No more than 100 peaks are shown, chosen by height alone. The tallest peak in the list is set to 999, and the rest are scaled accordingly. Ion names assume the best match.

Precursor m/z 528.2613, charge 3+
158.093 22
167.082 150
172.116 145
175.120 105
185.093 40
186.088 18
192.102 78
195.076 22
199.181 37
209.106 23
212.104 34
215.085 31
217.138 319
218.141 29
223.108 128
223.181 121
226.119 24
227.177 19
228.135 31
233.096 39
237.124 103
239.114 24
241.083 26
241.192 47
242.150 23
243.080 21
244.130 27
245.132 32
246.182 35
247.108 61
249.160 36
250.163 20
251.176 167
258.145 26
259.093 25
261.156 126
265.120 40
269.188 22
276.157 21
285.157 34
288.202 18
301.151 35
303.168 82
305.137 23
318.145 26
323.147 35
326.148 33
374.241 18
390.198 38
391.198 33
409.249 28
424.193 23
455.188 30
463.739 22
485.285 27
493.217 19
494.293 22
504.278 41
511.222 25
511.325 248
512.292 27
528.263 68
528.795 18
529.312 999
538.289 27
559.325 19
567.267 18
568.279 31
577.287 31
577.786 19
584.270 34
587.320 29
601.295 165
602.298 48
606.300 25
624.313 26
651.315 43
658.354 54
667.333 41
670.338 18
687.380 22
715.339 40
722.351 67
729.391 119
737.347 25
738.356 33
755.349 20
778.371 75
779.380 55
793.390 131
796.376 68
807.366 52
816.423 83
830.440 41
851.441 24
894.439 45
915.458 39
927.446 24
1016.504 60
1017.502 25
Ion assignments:
276.157	y2 +EK
390.198	y3 +N
601.295	y5 +PN
301.151	y5++
715.339	y6 +N
915.458	y8 +SL
1016.504	y9 +T
577.287	y10++ +H
245.132	b2 +MI
567.267	b5 +NAH
755.349	b7 +TS
258.145	y2-H2O
584.270	y5-NH3
568.279	y10-H2O++
326.148	b6-NH3++
737.347	b7-H2O
217.138	a2
528.263	prec+++
323.147	internal-NAH
424.193	internal-NAHT
455.188	internal-PNNE
218.141	a2 iso1
577.786	y10++ iso1
602.298	y5 iso1
1017.502	y9 iso1
ID: MINAHTSLNPNNEK
Confidence: 0.99
Modifications: none | Monoisotopic mass: 1581.7569 Da | Precursor error: +3.2 ppm | Bond coverage: 9 of 13 | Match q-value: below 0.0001 | Order not shown by the fragments: M1-I2, N3-A4, P10-N11, E13-K14
Probably co-isolated: YTAAM[+15.9949]ITDR, charge 2, m/z 529.26; its peaks: y1 175.120, b2 265.120, y4 504.278, y5 651.315, y6 722.351, y7 793.390, y8 894.439

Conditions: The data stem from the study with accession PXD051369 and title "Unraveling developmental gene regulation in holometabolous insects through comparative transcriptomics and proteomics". Organism of origin: Bombyx mori. Proteolytic enzyme: trypsin. Instrument and fragmentation method: Orbitrap Exploris 480, HCD.